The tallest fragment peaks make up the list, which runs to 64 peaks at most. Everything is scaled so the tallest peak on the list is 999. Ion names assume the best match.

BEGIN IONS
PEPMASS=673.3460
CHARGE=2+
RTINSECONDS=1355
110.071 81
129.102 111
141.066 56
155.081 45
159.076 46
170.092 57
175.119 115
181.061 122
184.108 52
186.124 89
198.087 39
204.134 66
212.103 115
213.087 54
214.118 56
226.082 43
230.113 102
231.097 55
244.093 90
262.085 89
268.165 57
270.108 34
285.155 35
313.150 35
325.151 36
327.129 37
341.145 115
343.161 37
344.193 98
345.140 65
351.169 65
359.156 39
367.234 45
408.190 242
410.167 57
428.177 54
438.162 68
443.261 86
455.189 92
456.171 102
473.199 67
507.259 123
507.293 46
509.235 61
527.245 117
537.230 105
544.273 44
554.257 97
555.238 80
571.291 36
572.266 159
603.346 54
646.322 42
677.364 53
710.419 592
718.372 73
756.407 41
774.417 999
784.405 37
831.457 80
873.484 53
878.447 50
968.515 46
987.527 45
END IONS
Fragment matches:
- 129.102: y1-18
- 141.066: internal GT-18
- 155.081: internal PG
- 159.076: internal GT
- 186.124: y2-18
- 204.134: y2
- 212.103: b3-18
- 213.087: internal TE-18
- 214.118: internal NV
- 226.082: internal EN-18
- 230.113: b3
- 231.097: internal TE
- 244.093: internal EN
- 262.085: internal GM[Oxidation]G
- 268.165: internal PGI
- 325.151: internal ENV-18
- 327.129: internal TEN-18
- 341.145: b4-18
- 343.161: internal ENV
- 344.193: y4-64
- 345.140: internal TEN
- 351.169: y3
- 359.156: b4
- 367.234: internal VPGI
- 408.190: y4
- 443.261: y5-64
- 455.189: b5-18
- 456.171: b5-17
- 473.199: b5
- 507.259: y5
- 544.273: a6
- 554.257: b6-18
- 555.238: b6-17
- 571.291: internal PGIVGM[Oxidation]
- 572.266: b6
- 677.364: y7
- 710.419: y8-64
- 774.417: y8
- 873.484: y9
- 987.527: y10
Plausible peptides: {"AGTENVPGIVGM[Oxidation]GK": "99%"}
Modified residues: oxidation on M12 | Monoisotopic mass: 1344.6708 Da | Mass error: +5.0 ppm | Measured neutral mass: 1344.677 Da | Order not shown by the fragments: A1-T3, G8-I9, G13-K14

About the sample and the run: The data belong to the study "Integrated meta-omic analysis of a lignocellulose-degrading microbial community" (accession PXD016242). Digest: trypsin. These are HCD spectra acquired on Q Exactive.